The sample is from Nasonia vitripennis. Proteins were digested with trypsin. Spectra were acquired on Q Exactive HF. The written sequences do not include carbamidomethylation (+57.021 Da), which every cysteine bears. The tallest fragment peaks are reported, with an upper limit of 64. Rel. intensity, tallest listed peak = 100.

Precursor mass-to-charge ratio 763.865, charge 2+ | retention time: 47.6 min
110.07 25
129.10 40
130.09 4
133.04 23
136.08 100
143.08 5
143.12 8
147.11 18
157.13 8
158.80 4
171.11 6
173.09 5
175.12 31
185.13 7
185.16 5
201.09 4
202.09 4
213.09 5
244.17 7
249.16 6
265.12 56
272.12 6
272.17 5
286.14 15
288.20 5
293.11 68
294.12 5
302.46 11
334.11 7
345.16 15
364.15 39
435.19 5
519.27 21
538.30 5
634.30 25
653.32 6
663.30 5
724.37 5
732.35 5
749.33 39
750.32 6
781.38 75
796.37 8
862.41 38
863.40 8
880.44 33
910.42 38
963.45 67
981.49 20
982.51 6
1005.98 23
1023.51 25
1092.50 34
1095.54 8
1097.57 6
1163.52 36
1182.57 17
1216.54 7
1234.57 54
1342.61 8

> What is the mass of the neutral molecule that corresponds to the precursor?
It is 1525.715 Da, since (m/z − 1.00728) × 2 gives that value.

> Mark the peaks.
175.12 y1+, 288.20 y2+, 538.30 y4+, 653.32 y5+, 724.37 y6+, 781.38 y7+, 880.44 y8+, 981.49 y9+, 1095.54 y10+, 1182.57 y11+, 1342.61 y12+, 185.13 b2+, 345.16 b3+, 157.13 a2+, 133.04 imm C(cam), 136.08 imm Y

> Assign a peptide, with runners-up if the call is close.
ALCSNTVGADYSLR
Reliability: 99%
Alternative assignments: none